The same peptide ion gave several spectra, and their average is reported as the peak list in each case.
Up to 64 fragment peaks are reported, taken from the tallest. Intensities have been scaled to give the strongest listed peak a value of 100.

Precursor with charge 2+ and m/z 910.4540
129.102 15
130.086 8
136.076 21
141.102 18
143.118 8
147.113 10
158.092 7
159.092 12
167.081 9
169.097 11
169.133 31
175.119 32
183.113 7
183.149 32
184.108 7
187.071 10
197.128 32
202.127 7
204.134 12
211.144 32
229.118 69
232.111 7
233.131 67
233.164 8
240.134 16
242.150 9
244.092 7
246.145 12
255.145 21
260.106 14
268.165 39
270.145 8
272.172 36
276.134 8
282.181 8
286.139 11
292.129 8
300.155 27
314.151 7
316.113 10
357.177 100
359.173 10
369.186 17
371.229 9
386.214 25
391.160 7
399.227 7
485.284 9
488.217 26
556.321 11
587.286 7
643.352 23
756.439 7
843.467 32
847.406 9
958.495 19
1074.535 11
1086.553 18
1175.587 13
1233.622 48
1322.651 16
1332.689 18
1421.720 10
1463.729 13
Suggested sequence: DIQMVFQDSISAVNPR - high
Calculated monoisotopic mass: 1818.8934 Da
Explained intensity: 52%
Bond coverage: 14 of 15
Protein: Nickel import ATP-binding protein NikE (nikE, P33594)
Position in protein: 90-105
Residues whose order the peaks leave open: D1-I2
Annotated peaks:
129.102 15 ?
130.086 8 ?
136.076 21 ?
141.102 18 ?
143.118 8 ?
147.113 10 ?
158.092 7 y1-NH3
159.092 12 ?
167.081 9 ?
169.097 11 ?
169.133 31 ?
175.119 32 y1
183.113 7 ?
183.149 32 ?
184.108 7 ?
187.071 10 ?
197.128 32 ?
202.127 7 ?
204.134 12 ?
211.144 32 ?
229.118 69 b2
232.111 7 int QM-CO
233.131 67 ?
233.164 8 ?
240.134 16 ?
242.150 9 int IQ
244.092 7 int QD
246.145 12 ?
255.145 21 y2-NH3
260.106 14 int QM
268.165 39 ?
270.145 8 ?
272.172 36 y2
276.134 8 int FQ
282.181 8 ?
286.139 11 ?
292.129 8 ?
300.155 27 ?
314.151 7 ?
316.113 10 ?
357.177 100 b3
359.173 10 int QMV
369.186 17 y3-NH3
371.229 9 int ISAV
386.214 25 y3
391.160 7 int FQD
399.227 7 ?
485.284 9 y4
488.217 26 b4
556.321 11 y5
587.286 7 b5
643.352 23 y6
756.439 7 y7
843.467 32 y8
847.406 9 ?
958.495 19 y9
1074.535 11 ?
1086.553 18 y10
1175.587 13 ?
1233.622 48 y11
1322.651 16 ?
1332.689 18 y12
1421.720 10 ?
1463.729 13 y13

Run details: Sample: Escherichia coli. Peptides were fragmented with HCD.